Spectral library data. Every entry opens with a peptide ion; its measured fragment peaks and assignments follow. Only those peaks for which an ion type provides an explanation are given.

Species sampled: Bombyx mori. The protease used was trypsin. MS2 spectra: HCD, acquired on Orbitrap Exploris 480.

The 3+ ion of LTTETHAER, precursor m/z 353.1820
112.0875 102 R-NH3 immonium
175.1222 643 y1
187.1447 424 a2
197.1285 169 b2-H2O
215.1399 214 b2
256.6331 501 y4++
304.1646 162 y2
307.1570 521 y5++
362.6728 272 y6-H2O++
371.6785 163 y6++
375.1998 721 y3
413.1966 185 y7-H2O++
422.2033 492 y7++
463.7184 127 y8-H2O++
472.7250 155 y8++
512.2591 733 y4
613.3063 999 y5
724.3381 95 y6-H2O
742.3495 750 y6
843.3913 143 y7
Posterior probability: 99%

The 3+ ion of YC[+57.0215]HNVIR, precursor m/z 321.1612
110.0715 234 H immonium
133.0432 91 C(cam) immonium
136.0760 999 Y immonium
158.0930 75 y1-NH3
175.1195 365 y1
271.1769 42 y2-NH3
288.2042 151 y2
387.2716 77 y3
391.1948 159 y6-NH3++
399.7066 129 y6++
484.2891 52 y4-NH3
501.3153 300 y4
638.3738 32 y5
Posterior probability: 99%

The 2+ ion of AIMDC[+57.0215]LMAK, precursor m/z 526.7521
129.1025 159 y1-H2O
130.0865 109 y1-NH3
133.0437 52 C(cam) immonium
147.1133 173 y1
157.1340 999 a2
185.1289 225 b2
200.1401 32 y2-H2O
218.1501 105 y2
247.0757 31 internal-MD
274.1234 55 internal-C[+57.0215]L
276.0650 59 internal-DC[+57.0215]
349.1925 151 y3
389.1507 89 internal-DC[+57.0215]L
405.1646 31 internal-C[+57.0215]LM
407.1067 202 internal-MDC[+57.0215]
462.2752 55 y4
520.1914 148 internal-IMDC[+57.0215]
591.2281 34 b5
622.3014 137 y5
737.3330 225 y6
868.3740 353 y7
Posterior probability: 99%

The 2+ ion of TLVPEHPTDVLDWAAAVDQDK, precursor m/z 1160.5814
187.1447 355 a2
215.1397 612 b2
227.1033 106 internal-PE
235.1199 107 internal-HP
262.1406 150 y2
267.1094 67 internal-EH
314.2083 134 b3
336.1675 175 internal-HPT
346.1510 74 internal-PEH-H2O
364.1626 493 internal-PEH
372.1886 107 y3-H2O
373.1731 140 y3-NH3
390.1999 195 y3
463.2311 51 internal-VPEH
505.2268 409 y4
604.2958 216 y5
641.3136 75 internal-PTDVLD
659.3577 59 b6-H2O
675.3331 255 y6
746.3710 248 y7
817.4080 176 y8
881.9267 101 y16-H2O++
890.9332 150 y16++
990.4913 74 b9
995.4752 73 y18-NH3++
1003.4927 291 y9
1003.9808 587 y18++
1004.4812 999 y18++ isotope
1053.5226 87 y19++
1089.5608 59 b10
1118.5148 124 y10
1202.6493 52 b11
1231.6013 122 y11
1317.6732 187 b12
1330.6669 98 y12
1445.7081 56 y13
1503.7430 114 b13
1546.7482 87 y14
1574.7926 86 b14
1643.8030 663 y15
1716.8701 79 b16
1780.8624 54 y16
1815.9469 57 b17
2006.9609 135 y18
Posterior probability: 99%